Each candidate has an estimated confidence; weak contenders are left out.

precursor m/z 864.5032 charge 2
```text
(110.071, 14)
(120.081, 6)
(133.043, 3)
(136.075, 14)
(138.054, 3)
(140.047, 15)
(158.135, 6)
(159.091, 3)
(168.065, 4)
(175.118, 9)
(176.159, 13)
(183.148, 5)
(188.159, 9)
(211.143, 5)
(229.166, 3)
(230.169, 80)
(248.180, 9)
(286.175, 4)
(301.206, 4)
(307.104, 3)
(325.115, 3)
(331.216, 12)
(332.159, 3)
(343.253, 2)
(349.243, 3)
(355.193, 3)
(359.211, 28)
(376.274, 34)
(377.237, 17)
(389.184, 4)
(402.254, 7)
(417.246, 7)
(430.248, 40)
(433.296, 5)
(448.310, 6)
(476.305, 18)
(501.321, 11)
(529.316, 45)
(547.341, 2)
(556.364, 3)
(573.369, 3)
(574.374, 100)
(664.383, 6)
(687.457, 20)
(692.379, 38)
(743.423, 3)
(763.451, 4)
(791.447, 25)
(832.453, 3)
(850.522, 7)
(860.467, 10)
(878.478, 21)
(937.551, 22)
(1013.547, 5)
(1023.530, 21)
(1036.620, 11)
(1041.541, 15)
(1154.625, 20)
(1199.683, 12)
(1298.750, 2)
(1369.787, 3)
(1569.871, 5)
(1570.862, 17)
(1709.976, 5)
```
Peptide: [TMT6plex]-EAVYVSYLPTK[TMT6plex] 0.99
PTMs: a TMT 6/10/11-plex tag on the N-terminus and a TMT 6/10/11-plex tag on K11 | Formula: C76[13C]8H132N14[15N]2O22 | Theoretical neutral mass: 1726.9911 Da | Mass error: +0.4 ppm | Intensity explained: 75% | Backbone bonds with an ion: 9 of 10 | Precursor neutral mass: 1726.992 Da
Labelled peaks: y1 (376.274); y3 (574.374); y4 (687.457); y5 (850.522); y6 (937.551); y7 (1036.620); y8 (1199.683); y9 (1298.750); y10 (1369.787); b1 (359.211); b2 (430.248); b3 (529.316); b4 (692.379); b5 (791.447); b6 (878.478); b7 (1041.541); b8 (1154.625); y3-H2O (556.364); y5-NH3²⁺ (417.246); b6-H2O (860.467); b7-H2O (1023.530); a1 (331.216); a2 (402.254); a3 (501.321); a4 (664.383); a5 (763.451); a7 (1013.547); LP-CO internal (183.148); LP internal (211.143); imm Y (136.075); cleaved tag (230.169)

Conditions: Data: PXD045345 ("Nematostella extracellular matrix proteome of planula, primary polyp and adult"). The material is from Nematostella vectensis. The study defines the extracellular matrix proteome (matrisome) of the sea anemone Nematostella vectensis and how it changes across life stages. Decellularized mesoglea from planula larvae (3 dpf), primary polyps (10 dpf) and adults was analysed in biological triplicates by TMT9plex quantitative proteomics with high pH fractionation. The digestion used trypsin. MS/MS acquired on Q Exactive.